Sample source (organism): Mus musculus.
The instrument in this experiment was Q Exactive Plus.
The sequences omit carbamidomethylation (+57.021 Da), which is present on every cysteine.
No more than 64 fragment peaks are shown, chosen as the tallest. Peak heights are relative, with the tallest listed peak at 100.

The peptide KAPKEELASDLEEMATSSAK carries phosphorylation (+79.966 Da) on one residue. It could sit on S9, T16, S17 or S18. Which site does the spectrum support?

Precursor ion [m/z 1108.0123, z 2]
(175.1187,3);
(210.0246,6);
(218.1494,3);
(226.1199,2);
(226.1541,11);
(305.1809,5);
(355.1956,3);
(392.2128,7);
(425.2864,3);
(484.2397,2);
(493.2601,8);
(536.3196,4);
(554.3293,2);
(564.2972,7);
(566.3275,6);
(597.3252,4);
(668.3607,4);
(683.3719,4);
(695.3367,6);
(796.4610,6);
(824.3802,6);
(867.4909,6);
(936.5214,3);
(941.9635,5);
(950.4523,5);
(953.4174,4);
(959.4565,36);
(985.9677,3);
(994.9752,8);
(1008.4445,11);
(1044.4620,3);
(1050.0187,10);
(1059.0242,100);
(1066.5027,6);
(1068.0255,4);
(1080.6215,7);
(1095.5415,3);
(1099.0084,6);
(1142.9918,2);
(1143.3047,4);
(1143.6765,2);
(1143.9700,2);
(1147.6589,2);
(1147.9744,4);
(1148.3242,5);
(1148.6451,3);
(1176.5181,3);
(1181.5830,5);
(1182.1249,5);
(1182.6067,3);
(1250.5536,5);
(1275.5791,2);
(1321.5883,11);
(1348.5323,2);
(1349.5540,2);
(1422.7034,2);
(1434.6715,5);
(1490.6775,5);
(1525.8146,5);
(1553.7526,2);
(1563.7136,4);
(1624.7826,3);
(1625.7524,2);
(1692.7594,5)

The signal assigned to y5 at 493.2601, y6 at 564.2972 and y7 at 695.3367 is compatible with S9 and not with T16. S9 accounts for y4 at 392.2128, y5 at 493.2601 and y6 at 564.2972, which S17 cannot do. S9 fits y4 at 392.2128, y5 at 493.2601 and y6 at 564.2972; the alternative, S18, fails to. The modification resides on S9; written in full, KAPKEELAS(+79.97)DLEEMATSSAK.

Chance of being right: 0.99
Peaks accounted for: 218.1494 y2, 305.1809 y3, 392.2128 y4, 493.2601 y5, 564.2972 y6, 695.3367 y7, 824.3802 y8, 953.4174 y9, 1066.5027 y10, 1348.5323 y12, 1008.4445 y18 2+, 425.2864 b4, 554.3293 b5, 683.3719 b6, 796.4610 b7, 867.4909 b8, 1250.5536 y12-H3PO4, 1321.5883 y13-H3PO4, 1434.6715 y14-H3PO4, 1563.7136 y15-H3PO4, 1692.7594 y16-H3PO4, 959.4565 y18-H3PO4 2+, 994.9752 y19-H3PO4 2+, 536.3196 b5-H2O, 1422.7034 b13-H3PO4, 1553.7526 b14-H3PO4, 1624.7826 b15-H3PO4, 950.4523 b18-H3PO4 2+, 985.9677 b19-H3PO4 2+, 1059.0242 p-H3PO4 2+, 1099.0084 p-H2O 2+, 226.1541 PK internal, 355.1956 PKE internal, 484.2397 PKEE internal, 597.3252 PKEEL internal, 668.3607 PKEELA internal, 1349.5540 y12 M+1